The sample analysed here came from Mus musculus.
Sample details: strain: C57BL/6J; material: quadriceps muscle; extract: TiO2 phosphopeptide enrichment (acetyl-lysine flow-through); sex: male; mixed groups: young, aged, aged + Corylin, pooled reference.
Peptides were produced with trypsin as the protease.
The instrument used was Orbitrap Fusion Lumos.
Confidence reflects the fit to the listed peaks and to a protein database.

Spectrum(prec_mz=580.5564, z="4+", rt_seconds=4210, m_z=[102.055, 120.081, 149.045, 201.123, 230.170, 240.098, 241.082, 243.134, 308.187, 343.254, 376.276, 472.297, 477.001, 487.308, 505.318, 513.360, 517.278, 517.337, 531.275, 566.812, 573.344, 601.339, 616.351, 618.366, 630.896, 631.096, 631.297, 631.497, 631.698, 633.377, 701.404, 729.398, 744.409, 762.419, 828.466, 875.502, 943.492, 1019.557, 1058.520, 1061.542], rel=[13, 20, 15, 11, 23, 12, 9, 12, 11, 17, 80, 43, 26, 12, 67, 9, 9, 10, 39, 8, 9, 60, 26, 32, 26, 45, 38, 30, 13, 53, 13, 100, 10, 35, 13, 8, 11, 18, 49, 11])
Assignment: [+229.1629]-LEQ[+0.9840]QVDDLEGSLEQEK[+229.1629]
Estimated probability: 0.98
Other contenders: nothing close
Modifications: a TMT 6/10/11-plex tag on the N-terminus, deamidation on Q3 and a TMT 6/10/11-plex tag on K16; Monoisotopic mass: 2318.1895 Da; Precursor mass error: +3.0 ppm; Intensity explained: 66%; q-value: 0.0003; Measured neutral mass: 2318.196 Da
Assignments:
102.055 → imm E
201.123 → internal-SL
230.170 → whole tag
243.134 → internal-LE
308.187 → y3-H2O²⁺
343.254 → b1
376.276 → y1
472.297 → b2
487.308 → y2-H2O
505.318 → y2
573.344 → a3
601.339 → b3
616.351 → y3-NH3
633.377 → y3
701.404 → a4
729.398 → b4
744.409 → y4-H2O
762.419 → y4
828.466 → b5
875.502 → y5
943.492 → b6
1019.557 → y7
1058.520 → b7